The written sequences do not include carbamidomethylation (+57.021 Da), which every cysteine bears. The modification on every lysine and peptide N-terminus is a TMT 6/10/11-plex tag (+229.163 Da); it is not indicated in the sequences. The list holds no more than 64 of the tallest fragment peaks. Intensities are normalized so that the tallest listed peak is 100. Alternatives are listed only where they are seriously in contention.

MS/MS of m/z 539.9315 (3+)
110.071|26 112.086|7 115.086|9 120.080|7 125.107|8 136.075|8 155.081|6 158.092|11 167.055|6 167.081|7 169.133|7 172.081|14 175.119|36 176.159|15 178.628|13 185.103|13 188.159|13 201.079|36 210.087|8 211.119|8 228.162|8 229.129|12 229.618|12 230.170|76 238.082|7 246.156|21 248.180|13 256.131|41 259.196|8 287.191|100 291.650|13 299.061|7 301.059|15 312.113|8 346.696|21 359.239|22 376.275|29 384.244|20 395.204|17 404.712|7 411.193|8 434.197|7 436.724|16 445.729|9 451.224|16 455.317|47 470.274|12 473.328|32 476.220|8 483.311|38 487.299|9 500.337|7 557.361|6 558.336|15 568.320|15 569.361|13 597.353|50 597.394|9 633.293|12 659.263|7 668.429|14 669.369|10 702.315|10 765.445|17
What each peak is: -
Peptide matches: unassigned

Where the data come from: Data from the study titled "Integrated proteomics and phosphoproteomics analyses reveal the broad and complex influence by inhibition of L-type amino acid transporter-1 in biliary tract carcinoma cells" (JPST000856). The sample was sourced from Homo sapiens. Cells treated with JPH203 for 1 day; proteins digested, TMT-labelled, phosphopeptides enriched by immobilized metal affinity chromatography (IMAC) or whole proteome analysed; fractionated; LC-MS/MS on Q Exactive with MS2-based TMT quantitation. The sample: strain: KKU-100; material: biliary tract cancer cells; extract: IMAC phosphopeptide enrichment. Protein digestion was performed with trypsin. Run on Q Exactive.